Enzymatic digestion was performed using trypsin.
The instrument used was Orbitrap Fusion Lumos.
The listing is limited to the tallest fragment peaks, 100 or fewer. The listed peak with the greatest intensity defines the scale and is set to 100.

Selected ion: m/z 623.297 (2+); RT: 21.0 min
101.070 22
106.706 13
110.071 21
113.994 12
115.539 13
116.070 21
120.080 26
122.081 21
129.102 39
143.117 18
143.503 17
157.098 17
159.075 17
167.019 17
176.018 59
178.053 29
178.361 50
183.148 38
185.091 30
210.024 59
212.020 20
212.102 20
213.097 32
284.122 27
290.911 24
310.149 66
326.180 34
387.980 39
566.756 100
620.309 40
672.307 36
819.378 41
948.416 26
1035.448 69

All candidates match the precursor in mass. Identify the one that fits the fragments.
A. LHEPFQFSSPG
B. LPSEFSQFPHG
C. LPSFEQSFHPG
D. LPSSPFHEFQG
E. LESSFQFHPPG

LPSEFSQFPHG, labeled B. Count the b and y ions that match: 1 for A, 7 for B, 5 for C, 3 for D and 1 for E.

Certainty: firm, 99%
Explained peaks: 213.097 (y2) | 310.149 (y3) | 672.307 (y6) | 819.378 (y7) | 948.416 (y8) | 1035.448 (y9) | 566.756 (y10(2+)) | 183.148 (a2) | 157.098 (internal PS-CO) | 185.091 (internal PS) | 101.070 (Imm-Q) | 110.071 (Imm-H) | 120.080 (Imm-F)